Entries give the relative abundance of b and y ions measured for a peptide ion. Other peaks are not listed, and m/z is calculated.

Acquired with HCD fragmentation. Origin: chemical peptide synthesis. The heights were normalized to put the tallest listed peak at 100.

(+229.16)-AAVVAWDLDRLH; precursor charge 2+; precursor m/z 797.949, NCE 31
156.077 51 y_1
269.161 9 y_2
301.207 52 b_1
372.244 61 b_2
425.262 68 y_3
471.313 87 b_3
540.289 5 y_4
570.381 64 b_4
641.418 56 b_5
653.373 99 y_5
663.872 100 b_10++
720.414 52 b_11++
768.400 23 y_6
827.498 13 b_6
942.525 74 b_7
954.479 21 y_7
1025.516 46 y_8
1055.609 6 b_8
1124.585 43 y_9
1170.636 33 b_9
1223.653 25 y_10
1294.690 27 y_11

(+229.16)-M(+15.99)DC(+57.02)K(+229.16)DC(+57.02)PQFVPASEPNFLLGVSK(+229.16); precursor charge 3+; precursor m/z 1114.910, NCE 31
376.276 5 y_1
377.206 1 b_1
463.308 16 y_2
492.233 4 b_2
562.376 5 y_3
562.778 17 b_5++
602.369 6 y_9++
619.398 28 y_4
642.793 5 b_6++
691.319 1 b_7++
732.482 19 y_5
755.349 17 b_8++
794.451 22 y_13++
828.883 54 b_9++
843.985 2 y_14++
845.566 10 y_6
878.417 100 b_10++
926.943 2 b_11++
962.462 6 b_12++
992.634 5 y_7
1005.978 4 b_13++
1070.499 18 b_14++
1106.677 2 y_8
1124.548 5 b_5
1176.047 2 b_16++
1203.730 40 y_9
1249.581 3 b_17++
1284.579 2 b_6
1306.123 3 b_18++
1332.772 4 y_10
1362.665 3 b_19++
1419.804 6 y_11
1426.248 2 y_21++
1490.842 3 y_12
1509.690 1 b_8
1587.894 44 y_13
1656.758 2 b_9
1686.963 3 y_14
1755.827 7 b_10

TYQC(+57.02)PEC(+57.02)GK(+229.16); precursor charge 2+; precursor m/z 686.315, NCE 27
265.118 12 b_2
376.276 4 y_1
393.177 22 b_3
410.215 30 y_5++
433.297 16 y_2
490.231 37 y_6++
553.208 23 b_4
554.260 15 y_7++
593.328 14 y_3
635.792 4 y_8++
722.370 4 y_4
819.423 100 y_5
979.454 31 y_6

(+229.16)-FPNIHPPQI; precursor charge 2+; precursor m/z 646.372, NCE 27
357.213 8 y_3
377.239 7 b_1
419.742 10 b_5++
454.266 100 y_4
468.269 6 b_6++
580.824 10 b_8++
588.334 2 b_3
591.325 2 y_5
701.418 11 b_4
838.477 60 b_5
915.505 2 y_8
935.530 1 b_6

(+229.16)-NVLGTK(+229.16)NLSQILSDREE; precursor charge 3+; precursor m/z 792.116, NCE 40
148.060 4 y_1
277.103 2 y_2
344.213 97 b_1
433.204 100 y_3
443.282 69 b_2
536.350 18 b_6++
548.231 6 y_4
556.366 32 b_3
593.371 42 b_7++
613.387 15 b_4
635.263 18 y_5
649.913 16 b_8++
693.429 24 b_9++
714.435 8 b_5
757.459 44 b_10++
814.001 15 b_11++
830.957 4 y_12++
861.431 10 y_7
870.543 5 b_12++
881.481 3 y_13++
909.992 12 y_14++
966.534 11 y_15++
971.572 7 b_14++
989.490 6 y_8
1016.068 6 y_16++
1076.522 15 y_9
1185.736 2 b_7
1189.606 6 y_10
1303.649 7 y_11

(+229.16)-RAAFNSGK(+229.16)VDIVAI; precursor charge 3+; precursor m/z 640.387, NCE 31
132.102 30 y_1
203.139 70 y_2
302.207 10 y_3
395.232 10 b_5++
438.748 10 b_6++
645.888 10 b_8++
695.422 15 b_9++
752.935 100 b_10++
809.477 85 b_11++
859.012 80 b_12++
894.530 40 b_13++

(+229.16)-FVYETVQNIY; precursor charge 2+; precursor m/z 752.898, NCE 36
182.081 4 y_1
295.165 2 y_2
377.239 14 b_1
476.307 33 b_2
639.370 32 b_3
768.413 71 b_4
869.461 100 b_5
968.529 35 b_6
1096.588 22 b_7
1210.631 13 b_8

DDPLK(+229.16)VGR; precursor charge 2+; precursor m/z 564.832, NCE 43
175.119 19 y_1
232.140 4 y_2
328.114 2 b_3
331.209 3 y_3
344.737 2 y_4++
401.279 2 y_5++
449.805 100 y_6++
507.319 4 y_7++
688.467 2 y_4
798.456 1 b_5
801.551 1 y_5
898.604 1 y_6

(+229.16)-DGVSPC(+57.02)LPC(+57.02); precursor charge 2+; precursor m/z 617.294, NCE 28
179.048 13 y_1
276.101 100 y_2
389.185 4 y_3
501.287 7 b_3
588.319 17 b_4
845.402 31 b_6
958.487 51 b_7

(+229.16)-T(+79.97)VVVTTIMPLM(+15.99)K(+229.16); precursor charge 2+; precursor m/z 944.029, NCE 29
376.276 33 y_1
411.184 71 b_1
510.253 25 b_2
523.311 12 y_2
609.321 72 b_3
708.389 60 b_4
733.448 100 y_4
809.437 7 b_5
864.488 61 y_5
910.485 7 b_6
977.573 21 y_6
1023.569 16 b_7
1078.620 25 y_7
1154.609 35 b_8
1179.668 43 y_8
1278.736 42 y_9
1377.805 31 y_10
1476.873 23 y_11
1511.782 3 b_11

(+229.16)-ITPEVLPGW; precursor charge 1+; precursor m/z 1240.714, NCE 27
343.254 4 b_1
359.171 4 y_3
444.302 13 b_2
472.255 2 y_4
670.397 11 b_4
769.466 38 b_5
797.419 6 y_7
882.550 100 b_6
898.467 3 y_8
979.603 2 b_7
1036.624 5 b_8

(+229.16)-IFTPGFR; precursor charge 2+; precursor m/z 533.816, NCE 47
175.119 100 y_1
322.187 8 y_2
343.254 96 b_1
379.209 4 y_3
476.262 46 y_4
490.323 68 b_2
577.309 6 y_5
591.370 48 b_3
724.378 15 y_6
745.445 14 b_5

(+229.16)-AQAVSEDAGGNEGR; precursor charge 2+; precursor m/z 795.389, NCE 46
175.119 39 y_1
232.140 63 y_2
301.207 76 b_1
361.183 9 y_3
429.266 99 b_2
475.226 5 y_4
500.303 80 b_3
532.247 7 y_5
589.269 11 y_6
599.371 41 b_4
660.306 100 y_7
686.403 14 b_5
775.333 11 y_8
815.446 6 b_6
904.375 3 y_9
930.473 22 b_7
991.408 9 y_10
1001.510 3 b_8
1058.532 2 b_9
1090.476 5 y_11
1115.553 2 b_10
1161.513 5 y_12
1289.572 2 y_13

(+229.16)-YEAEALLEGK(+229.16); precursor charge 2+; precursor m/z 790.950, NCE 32
376.276 92 y_1
393.234 39 b_1
433.297 100 y_2
522.276 58 b_2
562.340 56 y_3
593.313 29 b_3
675.424 60 y_4
722.356 62 b_4
788.508 34 y_5
793.393 55 b_5
859.545 38 y_6
906.477 63 b_6
988.588 34 y_7
1019.561 50 b_7
1059.625 58 y_8
1148.604 63 b_8
1188.667 42 y_9
1205.625 16 b_9